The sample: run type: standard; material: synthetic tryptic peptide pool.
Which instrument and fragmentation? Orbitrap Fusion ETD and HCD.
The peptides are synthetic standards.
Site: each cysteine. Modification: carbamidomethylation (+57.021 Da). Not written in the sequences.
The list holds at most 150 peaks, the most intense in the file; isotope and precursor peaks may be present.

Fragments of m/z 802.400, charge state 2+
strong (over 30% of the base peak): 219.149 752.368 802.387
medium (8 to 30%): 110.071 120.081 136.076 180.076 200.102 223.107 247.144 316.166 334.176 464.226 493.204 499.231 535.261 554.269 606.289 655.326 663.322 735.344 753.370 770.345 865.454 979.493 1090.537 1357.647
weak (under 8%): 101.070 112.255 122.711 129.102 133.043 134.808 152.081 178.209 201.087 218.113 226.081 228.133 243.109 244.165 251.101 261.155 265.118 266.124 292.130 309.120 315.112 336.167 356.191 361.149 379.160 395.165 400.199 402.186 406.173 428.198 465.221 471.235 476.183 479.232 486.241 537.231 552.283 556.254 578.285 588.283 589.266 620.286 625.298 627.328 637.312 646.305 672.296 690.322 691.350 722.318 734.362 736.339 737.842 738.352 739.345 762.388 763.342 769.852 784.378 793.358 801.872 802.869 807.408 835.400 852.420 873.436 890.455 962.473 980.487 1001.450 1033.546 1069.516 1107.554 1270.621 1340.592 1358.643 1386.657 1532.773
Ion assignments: 218.11 is y2 +QA, 554.27 is y5 +HQA, 655.33 is y6 +T, 752.37 is y7 +P, 865.45 is y8 +I, 979.49 is y9 +N, 1107.55 is y10 +Q, 1270.62 is y11 +Y, 1357.65 is y12 +S, 247.14 is b2 +FV, 334.18 is b3 +S, 625.30 is b5 +YQ, 739.35 is b6 +N, 852.42 is b7 +I, 1386.66 is b12, 200.10 is y2-H2O, 201.09 is y2-NH3, 637.31 is y6-H2O, 734.36 is y7-H2O, 735.34 is y7-NH3, 962.47 is y9-NH3, 1090.54 is y10-NH3, 316.17 is b3-H2O, 479.23 is b4-H2O, 722.32 is b6-NH3, 835.40 is b7-NH3, 219.15 is a2, 802.39 is p 2+, 223.11 is internal SY-CO, 228.13 is internal NI, 243.11 is internal QN, 251.10 is internal SY, 266.12 is internal HQ, 292.13 is internal YQ, 336.17 is internal PTH, 356.19 is internal QNI, 361.15 is internal SYQ-H2O, 379.16 is internal SYQ, 406.17 is internal YQN, 464.23 is internal PTHQ, 465.22 is internal HQAQ, 493.20 is internal SYQN, 535.26 is internal PTHQA, 663.32 is internal PTHQAQ, 101.07 is imm Q, 110.07 is imm H, 120.08 is imm F, 136.08 is imm Y, 736.34 is y7-NH3 iso1, 753.37 is y7 iso1, 980.49 is y9 iso1, 1358.64 is y12 iso1
Proposed sequence: FVSYQNIPTHQAQA [99%]
Mods: none
Chemical formula: C72H106N20O22
Monoisotopic mass: 1602.7791 Da
Share of listed intensity explained: 76%
Bond coverage: 9 of 13
Measured neutral mass: 1602.785 Da
Termini: one end was not made by the enzyme
Order not shown by the fragments: F1-V2, H10-A12, Q13-A14